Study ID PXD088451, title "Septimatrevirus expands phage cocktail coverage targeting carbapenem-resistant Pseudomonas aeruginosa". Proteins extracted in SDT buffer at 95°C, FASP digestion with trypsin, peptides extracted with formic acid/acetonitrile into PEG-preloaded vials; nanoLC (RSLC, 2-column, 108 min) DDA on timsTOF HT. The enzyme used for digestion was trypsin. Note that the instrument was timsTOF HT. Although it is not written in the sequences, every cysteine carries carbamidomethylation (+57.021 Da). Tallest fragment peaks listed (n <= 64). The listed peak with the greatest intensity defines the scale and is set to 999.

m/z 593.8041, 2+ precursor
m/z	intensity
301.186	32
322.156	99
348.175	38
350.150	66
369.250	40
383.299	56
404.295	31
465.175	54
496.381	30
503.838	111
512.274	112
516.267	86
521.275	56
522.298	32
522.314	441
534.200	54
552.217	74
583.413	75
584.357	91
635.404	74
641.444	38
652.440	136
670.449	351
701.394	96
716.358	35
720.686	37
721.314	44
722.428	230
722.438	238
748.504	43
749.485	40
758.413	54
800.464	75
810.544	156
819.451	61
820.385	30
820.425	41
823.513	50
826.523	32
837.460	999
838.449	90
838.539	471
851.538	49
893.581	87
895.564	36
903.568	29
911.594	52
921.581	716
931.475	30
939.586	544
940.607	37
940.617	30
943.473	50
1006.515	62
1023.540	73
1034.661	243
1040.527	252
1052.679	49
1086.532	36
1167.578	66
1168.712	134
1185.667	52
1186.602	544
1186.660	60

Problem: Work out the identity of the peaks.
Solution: 522.314 y4, 635.404 y5, 722.428 y6, 837.460 y7, 1023.540 y8, 512.274 y8++, 350.150 b2, 465.175 b3, 552.217 b4, 819.451 y7-H2O, 820.425 y7-NH3, 1006.515 y8-NH3, 534.200 b4-H2O, 322.156 a2, 1186.602 parent

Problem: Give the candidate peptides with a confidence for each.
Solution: YWDSLPHLR [near certain]

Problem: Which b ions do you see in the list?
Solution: b2, b3 and b4.

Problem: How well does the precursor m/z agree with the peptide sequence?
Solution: +0.5 ppm, based on a calculated m/z of 593.8038.

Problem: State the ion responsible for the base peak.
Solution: At m/z 837.460 the ion is y7, which denotes the last 7 residues (DSLPHLR), charge 1+.

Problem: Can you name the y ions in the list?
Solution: y4, y5, y6, y7 and y8.